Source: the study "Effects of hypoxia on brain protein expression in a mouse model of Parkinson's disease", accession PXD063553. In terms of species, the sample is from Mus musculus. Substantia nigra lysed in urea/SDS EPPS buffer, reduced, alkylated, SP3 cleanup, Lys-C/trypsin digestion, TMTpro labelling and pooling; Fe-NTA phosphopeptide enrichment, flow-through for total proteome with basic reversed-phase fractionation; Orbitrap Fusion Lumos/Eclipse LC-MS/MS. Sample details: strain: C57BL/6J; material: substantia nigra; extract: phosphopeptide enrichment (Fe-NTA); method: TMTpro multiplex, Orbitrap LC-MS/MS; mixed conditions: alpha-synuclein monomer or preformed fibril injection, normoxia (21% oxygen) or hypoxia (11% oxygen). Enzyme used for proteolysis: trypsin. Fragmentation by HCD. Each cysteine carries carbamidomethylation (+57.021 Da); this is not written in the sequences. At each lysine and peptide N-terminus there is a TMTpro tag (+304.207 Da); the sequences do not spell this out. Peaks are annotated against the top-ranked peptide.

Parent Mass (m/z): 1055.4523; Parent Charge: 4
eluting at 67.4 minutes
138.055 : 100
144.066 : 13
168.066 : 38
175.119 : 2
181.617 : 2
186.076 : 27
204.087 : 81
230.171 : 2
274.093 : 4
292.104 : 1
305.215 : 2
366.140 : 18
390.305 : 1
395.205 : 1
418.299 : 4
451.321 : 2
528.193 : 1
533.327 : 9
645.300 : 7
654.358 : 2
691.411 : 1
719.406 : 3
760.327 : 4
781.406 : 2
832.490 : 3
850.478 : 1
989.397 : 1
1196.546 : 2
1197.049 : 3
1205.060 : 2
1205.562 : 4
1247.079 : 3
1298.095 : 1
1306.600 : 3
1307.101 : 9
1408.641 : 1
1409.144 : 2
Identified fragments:
ion	m/z
y1+ +R	175.12
y3+ +GY	395.21
y5+ +SY	645.30
y6+ +D	760.33
y8+ +ND	989.40
b1+ +L	418.30
b2+ +D	533.33
b3+ +W	719.41
b4+ +L	832.49
a1+	390.31
a3+	691.41
HexNAc fragment oxonium	138.06
HexNAc fragment oxonium	144.07
HexNAc-2H2O oxonium	168.07
HexNAc-H2O oxonium	186.08
HexNAc oxonium	204.09
HexHexNAc oxonium	366.14
Hex2HexNAc oxonium	528.19
Y0++	1205.06
Y1++	1306.60
tag ion	305.22
Y0++ iso1	1205.56
Suggested sequence: LDWLGNCSGLNDDSYGYR plus an N-glycan near 1810 Da; its composition is open
Confidence: 0.90
Could also be: none close
Observed mass: 4217.780 Da